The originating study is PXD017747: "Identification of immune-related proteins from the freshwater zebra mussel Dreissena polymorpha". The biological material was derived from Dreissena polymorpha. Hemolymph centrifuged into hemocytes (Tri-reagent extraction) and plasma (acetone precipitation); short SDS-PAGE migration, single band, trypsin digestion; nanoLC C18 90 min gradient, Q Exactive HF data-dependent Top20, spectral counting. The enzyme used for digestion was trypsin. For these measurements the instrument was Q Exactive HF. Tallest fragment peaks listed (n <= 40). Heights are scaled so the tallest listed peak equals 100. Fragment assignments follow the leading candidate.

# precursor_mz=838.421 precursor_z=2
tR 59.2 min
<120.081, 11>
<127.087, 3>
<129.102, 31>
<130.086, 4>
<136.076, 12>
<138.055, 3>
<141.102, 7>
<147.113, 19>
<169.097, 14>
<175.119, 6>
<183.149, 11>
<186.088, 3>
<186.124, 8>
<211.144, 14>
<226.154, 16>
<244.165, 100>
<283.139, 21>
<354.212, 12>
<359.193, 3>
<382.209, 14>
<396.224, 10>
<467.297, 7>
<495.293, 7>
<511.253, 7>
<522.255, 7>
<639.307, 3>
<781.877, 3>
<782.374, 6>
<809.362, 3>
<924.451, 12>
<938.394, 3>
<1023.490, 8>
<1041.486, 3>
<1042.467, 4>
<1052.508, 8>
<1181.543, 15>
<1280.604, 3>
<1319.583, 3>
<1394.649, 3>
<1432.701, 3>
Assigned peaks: 147.113 y1 | 244.165 y2 | 359.193 y3 | 522.255 y4 | 924.451 y8 | 1052.508 y9 | 1181.543 y10 | 1280.604 y11 | 1394.649 y12 | 781.877 y14++ | 211.144 b2 | 396.224 b4 | 495.293 b5 | 1041.486 b10 | 129.102 y1-H2O | 130.086 y1-NH3 | 226.154 y2-H2O | 1023.490 b10-H2O | 183.149 a2 | 467.297 a5 | 141.102 internal-PA-CO | 169.097 internal-PA | 186.088 internal-AN | 283.139 internal-PAN | 382.209 internal-PANV | 511.253 internal-PANVE | 639.307 internal-PANVEQ | 136.076 Y immonium
Proposed peptide: IPANVEQGMTIYDPK
Confidence: 99%
Molecular formula: C74H118N18O24S
Monoisotopic mass: 1674.8287 Da
Matched intensity: 85%
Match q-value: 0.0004
Protein: EGF-like domain-containing protein (DPMN_153807, A0A9D4J994)
Location: 281-295
Observed mass: 1674.827 Da